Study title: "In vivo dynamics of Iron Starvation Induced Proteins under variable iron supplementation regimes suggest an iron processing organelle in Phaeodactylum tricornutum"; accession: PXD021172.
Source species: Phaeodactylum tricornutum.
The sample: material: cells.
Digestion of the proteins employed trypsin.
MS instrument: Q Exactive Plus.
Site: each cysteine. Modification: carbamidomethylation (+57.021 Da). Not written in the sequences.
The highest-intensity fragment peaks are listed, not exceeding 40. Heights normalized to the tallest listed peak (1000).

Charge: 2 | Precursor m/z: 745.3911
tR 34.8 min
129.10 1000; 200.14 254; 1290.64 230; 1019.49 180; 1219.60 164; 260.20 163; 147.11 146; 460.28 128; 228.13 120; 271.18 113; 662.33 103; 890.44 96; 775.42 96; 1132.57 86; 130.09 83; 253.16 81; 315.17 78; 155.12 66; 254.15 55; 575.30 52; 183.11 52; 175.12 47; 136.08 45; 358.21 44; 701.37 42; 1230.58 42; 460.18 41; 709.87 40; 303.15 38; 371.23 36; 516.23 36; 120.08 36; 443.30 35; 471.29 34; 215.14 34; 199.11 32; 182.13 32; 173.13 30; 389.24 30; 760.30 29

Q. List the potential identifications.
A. AKASIEDLSDAELK
Reliability: 0.99

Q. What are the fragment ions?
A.
mz,ion
129.10,y1-H2O
130.09,y1-NH3
147.11,y1
182.13,b2-H2O
183.11,b2-NH3
200.14,b2
253.16,b3-H2O
254.15,b3-NH3
260.20,y2
271.18,b3
358.21,b4
371.23,y3-H2O
389.24,y3
443.30,a5
460.28,y4
471.29,b5
575.30,y5
662.33,y6
709.87,y13^2
775.42,y7
890.44,y8
1019.49,y9
1132.57,y10
1219.60,y11
1230.58,b12
1290.64,y12